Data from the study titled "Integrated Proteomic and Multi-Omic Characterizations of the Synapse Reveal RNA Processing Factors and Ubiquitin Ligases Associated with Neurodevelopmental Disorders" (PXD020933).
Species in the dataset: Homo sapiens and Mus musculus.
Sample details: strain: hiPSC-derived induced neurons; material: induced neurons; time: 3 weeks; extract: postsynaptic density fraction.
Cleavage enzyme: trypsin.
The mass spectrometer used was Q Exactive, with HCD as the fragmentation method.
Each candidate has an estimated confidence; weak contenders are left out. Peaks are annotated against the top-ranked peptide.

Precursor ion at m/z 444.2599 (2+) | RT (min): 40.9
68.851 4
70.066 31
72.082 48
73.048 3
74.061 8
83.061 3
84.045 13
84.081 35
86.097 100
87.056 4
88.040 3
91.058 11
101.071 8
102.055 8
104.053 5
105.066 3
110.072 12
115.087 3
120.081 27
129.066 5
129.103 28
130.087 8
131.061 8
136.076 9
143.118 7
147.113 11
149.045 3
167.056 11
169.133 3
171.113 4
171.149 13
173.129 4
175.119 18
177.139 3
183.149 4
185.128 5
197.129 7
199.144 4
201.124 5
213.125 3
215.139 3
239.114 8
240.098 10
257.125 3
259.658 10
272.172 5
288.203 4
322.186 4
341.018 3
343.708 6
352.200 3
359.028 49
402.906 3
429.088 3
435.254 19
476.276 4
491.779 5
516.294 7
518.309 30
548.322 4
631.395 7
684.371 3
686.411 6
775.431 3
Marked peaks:
175.12: y1 +R
322.19: y2 +F
518.31: y4 +PV
259.66: y4 2+
631.40: y5 +I
257.13: b2 +QQ
239.11: b2-H2O
240.10: b2-NH3
352.20: b3-H2O
548.32: b5-H2O
101.07: a1
435.25: parent-H2O 2+
169.13: int PV-CO
197.13: int PV
70.07: P immonium
72.08: V immonium
84.05: Q-NH3 immonium
86.10: L/I immonium
120.08: F immonium
Hits:
1. QQIPVFR, fairly confident, 90%
Mass error: +3.1 ppm
Explained intensity: 50%
Neutral mass: 886.505 Da
Residues whose order the peaks leave open: P4-V5